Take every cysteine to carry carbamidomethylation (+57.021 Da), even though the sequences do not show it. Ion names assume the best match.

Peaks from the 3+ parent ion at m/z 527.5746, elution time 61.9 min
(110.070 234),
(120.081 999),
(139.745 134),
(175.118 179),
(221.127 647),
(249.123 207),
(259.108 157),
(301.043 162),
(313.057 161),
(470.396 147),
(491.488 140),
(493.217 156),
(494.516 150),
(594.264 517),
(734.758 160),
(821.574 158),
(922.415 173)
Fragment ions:
175.118: y1 +R
493.217: y4 +GCT
594.264: y5 +T
249.123: b2 +TF
221.127: a2
120.081: imm F
Call: TFFQSFTQTGCTR
Confidence in the match: 90%
Lower-ranked matches: n/a
Modified residues: only the fixed ones | Theoretical neutral mass: 1579.7089 Da | Cleavages seen: 4 of 12 | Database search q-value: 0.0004 | Measured neutral mass: 1579.702 Da | Residues the ladder does not order: T1-F2, F3-Q8, G10-T12

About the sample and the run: The sample was obtained from Nitrospira moscoviensis. Cleaved with trypsin. These spectra were measured on Q Exactive.